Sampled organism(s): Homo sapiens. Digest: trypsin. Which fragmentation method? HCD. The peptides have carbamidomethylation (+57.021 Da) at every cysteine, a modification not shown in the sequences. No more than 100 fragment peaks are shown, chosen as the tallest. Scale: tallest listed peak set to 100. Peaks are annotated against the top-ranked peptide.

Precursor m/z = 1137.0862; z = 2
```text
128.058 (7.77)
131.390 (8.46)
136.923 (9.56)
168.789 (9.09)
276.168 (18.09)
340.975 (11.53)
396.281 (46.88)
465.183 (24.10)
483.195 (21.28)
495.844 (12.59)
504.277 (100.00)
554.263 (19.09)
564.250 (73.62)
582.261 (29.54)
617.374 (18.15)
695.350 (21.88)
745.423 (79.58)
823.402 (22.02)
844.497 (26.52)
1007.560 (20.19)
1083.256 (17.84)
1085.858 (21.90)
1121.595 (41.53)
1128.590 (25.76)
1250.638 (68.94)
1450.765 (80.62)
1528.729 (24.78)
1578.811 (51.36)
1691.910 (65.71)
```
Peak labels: 276.168 y2+ +TR, 504.277 y4+ +DI, 617.374 y5+ +I, 745.423 y6+ +Q, 844.497 y7+ +V, 1007.560 y8+ +Y, 1121.595 y9+ +N, 1250.638 y10+ +E, 1450.765 y12+ +SI, 1578.811 y13+ +Q, 1691.910 y14+ +L, 483.195 b4+, 582.261 b5+ +V, 695.350 b6+ +L, 823.402 b7+ +Q, 1528.729 b13+, 465.183 b4-H2O+, 564.250 b5-H2O+, 554.263 a5+, 1128.590 precursor-NH3++
Best match: AYM[Oxidation]TVLQSIENYVQIDITR (99%)
PTMs: oxidation on M3
Elemental formula: C100H161N25O33S
Theoretical neutral mass: 2272.1409 Da
Error: +7.4 ppm
Share of listed intensity explained: 85%
Source protein: Nck-associated protein 1 (NCKAP1, Q9Y2A7)
Neutral mass: 2272.158 Da
Order taken from the database: A1-T4, S8-I9, D16-I17, T18-R19